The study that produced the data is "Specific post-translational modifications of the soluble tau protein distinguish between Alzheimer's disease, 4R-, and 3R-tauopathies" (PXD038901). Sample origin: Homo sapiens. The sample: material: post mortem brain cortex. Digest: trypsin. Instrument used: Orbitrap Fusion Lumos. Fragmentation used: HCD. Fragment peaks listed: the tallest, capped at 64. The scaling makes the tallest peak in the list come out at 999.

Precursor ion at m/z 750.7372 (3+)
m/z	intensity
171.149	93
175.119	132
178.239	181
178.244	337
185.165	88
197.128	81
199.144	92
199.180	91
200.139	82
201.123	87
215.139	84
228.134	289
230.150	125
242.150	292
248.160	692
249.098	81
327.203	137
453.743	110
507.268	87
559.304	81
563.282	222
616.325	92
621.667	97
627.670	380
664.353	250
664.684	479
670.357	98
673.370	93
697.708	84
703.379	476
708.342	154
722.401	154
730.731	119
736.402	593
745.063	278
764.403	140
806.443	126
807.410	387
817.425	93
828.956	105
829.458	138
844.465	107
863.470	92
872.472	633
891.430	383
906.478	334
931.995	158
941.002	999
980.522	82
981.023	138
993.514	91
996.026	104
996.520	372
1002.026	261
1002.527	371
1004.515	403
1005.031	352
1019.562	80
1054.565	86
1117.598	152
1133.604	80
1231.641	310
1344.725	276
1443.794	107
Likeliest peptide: [Carbamyl]-VVQHSNVVINLIGRDWETK [75%]; or another sequence or form [25%]
Observed mass: 2249.190 Da
Annotated peaks: 171.149 [internal-VV-CO] | 199.144 [internal-VV] | 200.139 [internal-VQ-CO] | 228.134 [internal-VQ] | 230.150 [y_2-H2O] | 242.150 [b_2] | 248.160 [y_2] | 327.203 [internal-VIN] | 453.743 [b_8^2] | 507.268 [b_4] | 559.304 [y_9^2] | 563.282 [y_4] | 616.325 [y_10^2] | 627.670 [y_16^3] | 664.353 [y_11-NH3^2] | 670.357 [y_17^3] | 703.379 [y_18^3] | 708.342 [b_6] | 722.401 [y_12^2] | 745.063 [parent-NH3^3] | 807.410 [b_7] | 828.956 [y_14^2] | 829.458 [y_14^2 iso1] | 844.465 [b_15^2] | 863.470 [y_15-H2O^2] | 872.472 [y_15^2] | 891.430 [y_7] | 906.478 [b_8] | 931.995 [y_16-H2O^2] | 941.002 [y_16^2] | 993.514 [b_17-NH3^2] | 996.026 [y_17-H2O^2] | 996.520 [y_17-NH3^2] | 1002.026 [b_17^2] | 1002.527 [b_9-NH3] | 1004.515 [y_8] | 1005.031 [y_17^2] | 1019.562 [b_9] | 1054.565 [y_18^2] | 1117.598 [y_9] | 1133.604 [b_10] | 1231.641 [y_10] | 1344.725 [y_11] | 1443.794 [y_12]